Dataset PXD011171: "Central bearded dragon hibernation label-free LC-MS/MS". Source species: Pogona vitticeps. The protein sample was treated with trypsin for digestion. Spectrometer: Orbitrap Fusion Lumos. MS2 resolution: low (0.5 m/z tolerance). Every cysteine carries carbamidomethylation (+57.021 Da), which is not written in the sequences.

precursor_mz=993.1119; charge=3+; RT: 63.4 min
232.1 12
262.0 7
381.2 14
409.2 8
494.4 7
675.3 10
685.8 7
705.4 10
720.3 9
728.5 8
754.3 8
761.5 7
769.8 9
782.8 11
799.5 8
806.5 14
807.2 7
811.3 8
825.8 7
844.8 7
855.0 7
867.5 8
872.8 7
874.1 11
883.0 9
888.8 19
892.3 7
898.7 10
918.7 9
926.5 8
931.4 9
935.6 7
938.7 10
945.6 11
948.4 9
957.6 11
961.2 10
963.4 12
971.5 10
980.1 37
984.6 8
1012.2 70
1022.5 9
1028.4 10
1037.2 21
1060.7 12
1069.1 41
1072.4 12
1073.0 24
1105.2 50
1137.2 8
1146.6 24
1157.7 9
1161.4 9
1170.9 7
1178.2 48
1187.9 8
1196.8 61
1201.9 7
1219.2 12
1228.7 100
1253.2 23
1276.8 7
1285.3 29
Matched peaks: 232.1 (y2 +GR); 980.1 (y9); 705.4 (y13(2+)); 806.5 (y15(2+) +SD); 1012.2 (y19(2+)); 1069.1 (y20(2+) +N); 1178.2 (y22(2+) +FA); 1228.7 (y23(2+) +T); 1285.3 (y24(2+) +I); 262.0 (b3 +GFG); 409.2 (b4 +F); 1073.0 (b20(2+)); 811.3 (b16-H2O(2+)); 381.2 (a4); 963.4 (y18(2+) or y9-NH3)
Putative peptide: GFGFITFANPENASDAMRAM(ox)NGESVDGR
Confidence in the match: medium, 65%
Also possible: GFGFITFANPENASDAM(ox)RAMNGESVDGR - very low, 25%
Protein match: RNA-binding protein 3 (LOC110081131, A0A6J0TXJ0)
Organism: Pogona vitticeps